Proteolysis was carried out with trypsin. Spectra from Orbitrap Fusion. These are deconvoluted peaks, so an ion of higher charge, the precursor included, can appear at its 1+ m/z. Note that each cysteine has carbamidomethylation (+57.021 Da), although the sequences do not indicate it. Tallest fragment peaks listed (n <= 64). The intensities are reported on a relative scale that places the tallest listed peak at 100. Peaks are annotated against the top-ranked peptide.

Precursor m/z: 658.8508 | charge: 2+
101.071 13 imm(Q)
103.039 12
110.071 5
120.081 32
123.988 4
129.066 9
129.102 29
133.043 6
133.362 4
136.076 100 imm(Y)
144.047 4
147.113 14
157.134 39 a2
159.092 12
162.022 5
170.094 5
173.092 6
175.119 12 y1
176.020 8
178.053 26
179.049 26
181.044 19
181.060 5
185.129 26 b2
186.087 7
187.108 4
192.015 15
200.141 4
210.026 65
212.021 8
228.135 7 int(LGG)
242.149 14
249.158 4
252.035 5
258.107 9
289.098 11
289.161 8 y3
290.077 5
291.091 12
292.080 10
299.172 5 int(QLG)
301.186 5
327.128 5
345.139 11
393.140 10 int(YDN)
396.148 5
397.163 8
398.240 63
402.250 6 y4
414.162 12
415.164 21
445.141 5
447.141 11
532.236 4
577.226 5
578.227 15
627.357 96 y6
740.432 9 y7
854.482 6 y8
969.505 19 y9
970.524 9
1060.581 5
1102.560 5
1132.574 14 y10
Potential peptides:
1) ALYDNLPQLGGR, 99%
Modifications: none | Formula: C58H93N17O18 | Theoretical neutral mass: 1315.6884 Da | Error: -1.1 ppm | Residues whose order the peaks leave open: A1-L2, P7-Q8